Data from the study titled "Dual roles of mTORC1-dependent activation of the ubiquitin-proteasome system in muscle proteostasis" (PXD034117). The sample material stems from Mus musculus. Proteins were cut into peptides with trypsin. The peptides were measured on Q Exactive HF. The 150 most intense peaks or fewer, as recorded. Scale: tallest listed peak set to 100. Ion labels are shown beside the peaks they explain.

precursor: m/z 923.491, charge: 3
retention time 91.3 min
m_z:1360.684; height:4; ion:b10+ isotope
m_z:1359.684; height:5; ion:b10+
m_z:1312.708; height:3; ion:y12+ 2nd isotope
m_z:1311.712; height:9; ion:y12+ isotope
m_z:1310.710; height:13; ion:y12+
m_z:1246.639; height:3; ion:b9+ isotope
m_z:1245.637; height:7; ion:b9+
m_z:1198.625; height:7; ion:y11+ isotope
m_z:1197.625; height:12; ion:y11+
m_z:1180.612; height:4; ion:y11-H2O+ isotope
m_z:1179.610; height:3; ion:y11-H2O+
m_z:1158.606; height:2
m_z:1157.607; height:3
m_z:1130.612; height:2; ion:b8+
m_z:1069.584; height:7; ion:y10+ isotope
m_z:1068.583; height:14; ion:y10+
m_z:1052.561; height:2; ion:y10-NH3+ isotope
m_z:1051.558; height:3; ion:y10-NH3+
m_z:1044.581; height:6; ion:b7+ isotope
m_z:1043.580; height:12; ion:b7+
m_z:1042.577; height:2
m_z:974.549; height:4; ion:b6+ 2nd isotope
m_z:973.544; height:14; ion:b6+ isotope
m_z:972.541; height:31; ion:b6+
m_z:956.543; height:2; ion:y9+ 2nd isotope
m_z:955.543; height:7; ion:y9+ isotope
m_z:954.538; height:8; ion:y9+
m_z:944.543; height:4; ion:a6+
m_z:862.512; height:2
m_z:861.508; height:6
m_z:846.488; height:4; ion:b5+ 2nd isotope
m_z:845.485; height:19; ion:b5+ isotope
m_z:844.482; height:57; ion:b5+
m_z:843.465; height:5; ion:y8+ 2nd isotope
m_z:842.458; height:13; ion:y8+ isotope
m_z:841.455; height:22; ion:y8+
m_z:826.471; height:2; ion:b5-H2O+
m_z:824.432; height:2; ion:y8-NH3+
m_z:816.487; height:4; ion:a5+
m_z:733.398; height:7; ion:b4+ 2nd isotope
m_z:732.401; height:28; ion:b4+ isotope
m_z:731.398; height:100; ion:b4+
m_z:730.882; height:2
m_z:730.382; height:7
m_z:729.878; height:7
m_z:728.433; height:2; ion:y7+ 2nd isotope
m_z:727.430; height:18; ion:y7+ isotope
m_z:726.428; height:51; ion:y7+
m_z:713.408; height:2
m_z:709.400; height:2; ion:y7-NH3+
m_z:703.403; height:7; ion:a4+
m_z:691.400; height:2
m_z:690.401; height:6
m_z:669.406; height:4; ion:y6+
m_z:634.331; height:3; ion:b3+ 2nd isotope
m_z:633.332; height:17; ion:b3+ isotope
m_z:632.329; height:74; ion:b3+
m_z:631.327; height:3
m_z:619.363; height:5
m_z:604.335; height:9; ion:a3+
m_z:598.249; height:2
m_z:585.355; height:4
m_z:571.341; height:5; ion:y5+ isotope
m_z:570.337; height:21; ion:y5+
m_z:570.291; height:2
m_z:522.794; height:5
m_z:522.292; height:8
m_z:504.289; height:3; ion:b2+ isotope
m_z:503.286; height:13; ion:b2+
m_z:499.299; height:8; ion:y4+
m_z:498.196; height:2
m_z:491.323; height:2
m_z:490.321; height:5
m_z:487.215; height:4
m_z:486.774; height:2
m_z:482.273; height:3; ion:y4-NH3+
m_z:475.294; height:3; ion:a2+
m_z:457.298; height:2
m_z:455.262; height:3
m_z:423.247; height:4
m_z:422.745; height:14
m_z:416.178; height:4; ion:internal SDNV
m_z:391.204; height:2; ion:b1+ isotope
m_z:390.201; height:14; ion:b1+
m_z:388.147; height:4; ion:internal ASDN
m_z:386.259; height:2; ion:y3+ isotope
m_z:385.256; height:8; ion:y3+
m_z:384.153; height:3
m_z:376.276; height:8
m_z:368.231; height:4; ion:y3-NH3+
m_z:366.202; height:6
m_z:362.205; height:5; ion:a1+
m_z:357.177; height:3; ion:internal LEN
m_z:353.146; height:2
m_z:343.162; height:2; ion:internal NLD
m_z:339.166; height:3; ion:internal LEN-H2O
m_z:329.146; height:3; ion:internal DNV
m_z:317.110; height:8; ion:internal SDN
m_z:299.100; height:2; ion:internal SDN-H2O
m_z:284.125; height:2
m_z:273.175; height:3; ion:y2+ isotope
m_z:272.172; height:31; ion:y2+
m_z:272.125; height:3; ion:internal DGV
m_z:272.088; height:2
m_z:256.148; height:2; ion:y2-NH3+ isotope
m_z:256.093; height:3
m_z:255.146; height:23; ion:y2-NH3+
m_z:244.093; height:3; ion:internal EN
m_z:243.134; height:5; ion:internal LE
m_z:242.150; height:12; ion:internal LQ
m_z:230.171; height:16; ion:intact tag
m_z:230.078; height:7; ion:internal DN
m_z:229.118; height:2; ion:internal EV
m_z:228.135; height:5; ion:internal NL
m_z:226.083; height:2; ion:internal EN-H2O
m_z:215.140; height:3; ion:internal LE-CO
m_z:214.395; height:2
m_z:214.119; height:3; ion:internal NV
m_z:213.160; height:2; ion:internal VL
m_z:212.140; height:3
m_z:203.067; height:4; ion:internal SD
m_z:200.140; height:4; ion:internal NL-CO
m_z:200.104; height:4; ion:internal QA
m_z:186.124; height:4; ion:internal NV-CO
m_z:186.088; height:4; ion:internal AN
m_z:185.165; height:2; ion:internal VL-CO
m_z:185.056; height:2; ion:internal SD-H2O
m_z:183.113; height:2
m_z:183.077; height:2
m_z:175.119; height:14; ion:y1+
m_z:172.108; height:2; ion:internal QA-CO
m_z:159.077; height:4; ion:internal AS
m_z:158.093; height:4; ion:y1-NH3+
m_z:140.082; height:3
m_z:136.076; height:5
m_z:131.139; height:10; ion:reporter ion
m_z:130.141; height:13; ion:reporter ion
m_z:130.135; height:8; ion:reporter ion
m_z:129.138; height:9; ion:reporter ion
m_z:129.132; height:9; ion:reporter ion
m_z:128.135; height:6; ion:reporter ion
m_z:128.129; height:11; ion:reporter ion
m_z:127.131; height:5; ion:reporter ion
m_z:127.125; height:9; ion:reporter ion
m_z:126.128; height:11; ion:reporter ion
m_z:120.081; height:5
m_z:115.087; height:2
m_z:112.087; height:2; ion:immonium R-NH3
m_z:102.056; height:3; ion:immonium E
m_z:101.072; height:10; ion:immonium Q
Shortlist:
  (tmt)-C(cam)LEVLQASDNVLENLDGVANLPR: 99%
Modified residues: a TMT 6/10/11-plex tag on the N-terminus and carbamidomethylation on C1 | Formula: C115[13C]4H199N32[15N]O40S | Theoretical neutral mass: 2767.4377 Da | Intensity explained: 87% | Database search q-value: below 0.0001 | Source protein: Geranylgeranyl transferase type-2 subunit alpha (Rabggta, Q9JHK4) | Protein's organism: Mus musculus | Observed mass: 2767.451 Da